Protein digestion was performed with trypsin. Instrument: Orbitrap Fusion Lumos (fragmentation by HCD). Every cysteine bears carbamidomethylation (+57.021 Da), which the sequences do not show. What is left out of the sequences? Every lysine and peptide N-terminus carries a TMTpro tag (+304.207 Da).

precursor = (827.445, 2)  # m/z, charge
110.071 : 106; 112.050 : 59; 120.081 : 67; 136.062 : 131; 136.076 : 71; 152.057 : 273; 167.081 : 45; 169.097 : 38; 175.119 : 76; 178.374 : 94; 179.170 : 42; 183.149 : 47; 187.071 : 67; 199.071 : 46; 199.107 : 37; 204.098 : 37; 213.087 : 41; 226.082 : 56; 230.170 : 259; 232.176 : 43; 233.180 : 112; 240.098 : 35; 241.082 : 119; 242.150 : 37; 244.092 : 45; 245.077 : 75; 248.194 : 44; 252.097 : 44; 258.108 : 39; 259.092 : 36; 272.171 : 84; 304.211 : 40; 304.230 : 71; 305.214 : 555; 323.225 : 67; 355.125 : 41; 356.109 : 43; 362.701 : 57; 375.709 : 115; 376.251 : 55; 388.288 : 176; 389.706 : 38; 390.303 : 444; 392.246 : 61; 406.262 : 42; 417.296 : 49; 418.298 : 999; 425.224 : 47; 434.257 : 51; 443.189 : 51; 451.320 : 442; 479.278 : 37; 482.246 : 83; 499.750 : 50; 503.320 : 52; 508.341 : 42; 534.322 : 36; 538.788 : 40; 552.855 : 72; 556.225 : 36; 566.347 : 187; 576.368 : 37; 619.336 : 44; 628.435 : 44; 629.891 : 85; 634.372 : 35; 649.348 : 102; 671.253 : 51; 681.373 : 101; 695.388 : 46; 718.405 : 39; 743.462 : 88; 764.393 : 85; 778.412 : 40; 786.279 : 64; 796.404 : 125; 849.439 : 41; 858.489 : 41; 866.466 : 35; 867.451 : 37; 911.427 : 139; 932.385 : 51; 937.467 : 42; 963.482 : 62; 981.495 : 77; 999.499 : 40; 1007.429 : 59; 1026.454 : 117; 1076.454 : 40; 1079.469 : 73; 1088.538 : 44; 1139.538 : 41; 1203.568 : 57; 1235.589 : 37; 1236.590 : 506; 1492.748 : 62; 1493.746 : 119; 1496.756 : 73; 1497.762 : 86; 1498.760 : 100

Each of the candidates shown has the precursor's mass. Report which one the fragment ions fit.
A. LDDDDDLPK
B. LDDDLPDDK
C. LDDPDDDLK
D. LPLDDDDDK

Which one? D, LPLDDDDDK.

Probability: 99%
Marked peaks:
451.320 → y_1
566.347 → y_2
681.373 → y_3
796.404 → y_4
911.427 → y_5
1026.454 → y_6
1139.538 → y_7
1236.590 → y_8
418.298 → b_1
628.435 → b_3
743.462 → b_4
858.489 → b_5
1088.538 → b_7
1203.568 → b_8
390.303 → a_1
556.225 → internal PLDDD
671.253 → internal PLDDDD
305.214 → whole tag